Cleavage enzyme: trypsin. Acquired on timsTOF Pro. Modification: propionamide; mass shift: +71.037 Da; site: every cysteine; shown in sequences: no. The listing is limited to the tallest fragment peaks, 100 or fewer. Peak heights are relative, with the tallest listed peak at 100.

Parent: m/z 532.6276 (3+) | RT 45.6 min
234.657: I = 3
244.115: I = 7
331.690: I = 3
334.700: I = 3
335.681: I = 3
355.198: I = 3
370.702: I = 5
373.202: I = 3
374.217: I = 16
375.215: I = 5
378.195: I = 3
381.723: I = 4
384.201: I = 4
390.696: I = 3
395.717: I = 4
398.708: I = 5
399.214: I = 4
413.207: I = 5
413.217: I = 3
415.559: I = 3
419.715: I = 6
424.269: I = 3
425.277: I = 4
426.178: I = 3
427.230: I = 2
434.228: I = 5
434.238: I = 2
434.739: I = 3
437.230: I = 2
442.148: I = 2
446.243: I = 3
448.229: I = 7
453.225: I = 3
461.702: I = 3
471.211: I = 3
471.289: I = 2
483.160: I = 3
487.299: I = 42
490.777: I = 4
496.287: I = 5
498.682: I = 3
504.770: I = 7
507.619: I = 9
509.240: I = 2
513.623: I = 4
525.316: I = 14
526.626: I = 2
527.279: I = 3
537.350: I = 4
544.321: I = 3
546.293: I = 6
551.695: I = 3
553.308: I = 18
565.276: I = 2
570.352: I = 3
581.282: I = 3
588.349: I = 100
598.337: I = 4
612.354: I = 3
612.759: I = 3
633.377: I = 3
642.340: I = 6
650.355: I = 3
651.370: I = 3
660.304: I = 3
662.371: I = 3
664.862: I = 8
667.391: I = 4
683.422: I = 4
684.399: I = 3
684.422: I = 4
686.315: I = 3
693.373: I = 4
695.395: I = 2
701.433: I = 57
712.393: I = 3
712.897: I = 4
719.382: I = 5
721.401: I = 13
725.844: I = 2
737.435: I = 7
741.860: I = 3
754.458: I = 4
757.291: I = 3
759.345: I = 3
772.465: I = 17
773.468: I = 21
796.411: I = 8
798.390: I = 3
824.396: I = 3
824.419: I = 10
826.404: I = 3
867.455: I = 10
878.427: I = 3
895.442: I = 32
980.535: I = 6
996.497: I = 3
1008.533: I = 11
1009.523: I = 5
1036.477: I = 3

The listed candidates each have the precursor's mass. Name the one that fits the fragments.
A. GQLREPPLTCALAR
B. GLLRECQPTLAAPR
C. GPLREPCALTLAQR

The answer is GPLREPCALTLAQR, option C.

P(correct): 99%
Peak labels:
374.217,y3
487.299,y4
588.349,y5
701.433,y6
772.465,y7
664.862,y11^2
721.401,y12^2
513.623,y13^3
424.269,b4
553.308,b5
650.355,b6
824.419,b7
895.442,b8
448.229,b8^2
1008.533,b9
504.770,b9^2
683.422,y6-H2O
684.399,y6-NH3
754.458,y7-H2O
712.393,y12-H2O^2
712.897,y12-NH3^2
878.427,b8-NH3
546.293,b10-H2O^2
525.316,a5
796.411,a7
867.455,a8
980.535,a9
526.626,precursor-H2O^3
496.287,internal PLRE